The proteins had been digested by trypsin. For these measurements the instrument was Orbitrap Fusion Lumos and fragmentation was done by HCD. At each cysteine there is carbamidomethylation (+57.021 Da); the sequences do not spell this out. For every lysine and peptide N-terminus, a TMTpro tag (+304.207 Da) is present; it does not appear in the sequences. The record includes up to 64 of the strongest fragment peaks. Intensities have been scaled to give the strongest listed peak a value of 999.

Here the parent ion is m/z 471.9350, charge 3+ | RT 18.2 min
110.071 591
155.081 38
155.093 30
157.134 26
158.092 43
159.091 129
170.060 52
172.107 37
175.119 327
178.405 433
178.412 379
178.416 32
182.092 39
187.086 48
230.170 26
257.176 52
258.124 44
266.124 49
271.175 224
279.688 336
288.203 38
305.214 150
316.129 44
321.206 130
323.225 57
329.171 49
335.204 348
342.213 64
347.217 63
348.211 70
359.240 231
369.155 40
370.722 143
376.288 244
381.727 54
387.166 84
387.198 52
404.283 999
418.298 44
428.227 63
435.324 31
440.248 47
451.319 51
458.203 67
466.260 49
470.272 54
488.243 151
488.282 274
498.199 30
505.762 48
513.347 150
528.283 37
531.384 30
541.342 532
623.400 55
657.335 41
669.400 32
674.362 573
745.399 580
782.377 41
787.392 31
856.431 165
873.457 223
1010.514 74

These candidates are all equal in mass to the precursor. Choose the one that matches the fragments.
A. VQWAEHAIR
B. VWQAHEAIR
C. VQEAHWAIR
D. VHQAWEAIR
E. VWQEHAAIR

D
Matched b and y ions by option: 7 for A, 8 for B, 7 for C, 16 for D and 7 for E.

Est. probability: 99%
Labelled peaks: 110.071 (H immonium) | 158.092 (y1-NH3) | 159.091 (W immonium) | 175.119 (y1) | 258.124 (AW internal) | 266.124 (HQ internal) | 271.175 (b2 2+) | 288.203 (y2) | 305.214 (cleaved tag) | 316.129 (WE internal) | 329.171 (y5-NH3 2+) | 335.204 (b3 2+) | 342.213 (y3-NH3) | 359.240 (y3) | 369.155 (AWE-H2O internal) | 370.722 (b4 2+) | 376.288 (a1) | 387.166 (AWE internal) | 404.283 (b1) | 428.227 (y7-H2O 2+) | 458.203 (AWEA internal) | 466.260 (precursor-NH3 3+) | 470.272 (y4-H2O) | 488.282 (y4) | 505.762 (y8 2+) | 513.347 (a2) | 528.283 (b6 2+) | 541.342 (b2) | 657.335 (y5-NH3) | 669.400 (b3) | 674.362 (y5) | 745.399 (y6) | 856.431 (y7-NH3) | 873.457 (y7) | 1010.514 (y8)